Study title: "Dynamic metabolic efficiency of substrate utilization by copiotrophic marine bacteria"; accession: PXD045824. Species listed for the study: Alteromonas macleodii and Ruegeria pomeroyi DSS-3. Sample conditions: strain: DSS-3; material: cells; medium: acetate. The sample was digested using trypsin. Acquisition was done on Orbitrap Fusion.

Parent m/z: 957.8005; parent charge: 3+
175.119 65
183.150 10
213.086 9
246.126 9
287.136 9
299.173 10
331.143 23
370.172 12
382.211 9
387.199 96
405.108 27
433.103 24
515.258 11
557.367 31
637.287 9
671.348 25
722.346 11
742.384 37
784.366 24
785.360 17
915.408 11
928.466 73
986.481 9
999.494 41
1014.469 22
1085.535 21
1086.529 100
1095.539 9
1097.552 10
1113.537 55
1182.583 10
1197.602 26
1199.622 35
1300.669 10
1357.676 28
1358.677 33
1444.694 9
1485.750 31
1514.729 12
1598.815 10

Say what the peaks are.
- 175.119: y1
- 387.199: y3
- 671.348: y6
- 742.384: y7
- 928.466: y8
- 999.494: y9
- 1086.529: y10
- 1199.622: y11
- 1300.669: y12
- 1357.676: y13
- 1485.750: y15
- 1598.815: y16
- 515.258: b4
- 784.366: b7
- 915.408: b8
- 1014.469: b9
- 1113.537: b10
- 637.287: b11++
- 722.346: b13++
- 1514.729: b14
- 370.172: y3-NH3
- 1182.583: y11-NH3
- 1095.539: b10-H2O
- 986.481: a9
- 1085.535: a10
- 213.086: PD internal
- 287.136: GAGT internal
- 299.173: LGAG internal
- 331.143: C(+57.02)LG internal
- 382.211: NGLP internal
- 1358.677: y13 isotope

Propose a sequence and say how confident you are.
EQTRPGDMVVC(+57.02)LGAGTISAWANGLPDR
Conf.: 99%

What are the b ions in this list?
b4, b7, b8, b9, b10, b11, b13 and b14.

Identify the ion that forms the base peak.
m/z 1086.529 is y10: the last 10 residues (SAWANGLPDR), charge 1+.

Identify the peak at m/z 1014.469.
The ion observed at m/z 1014.469 is b9. It represents the first 9 residues (EQTRPGDMV), charge 1+.

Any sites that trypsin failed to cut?
No, none.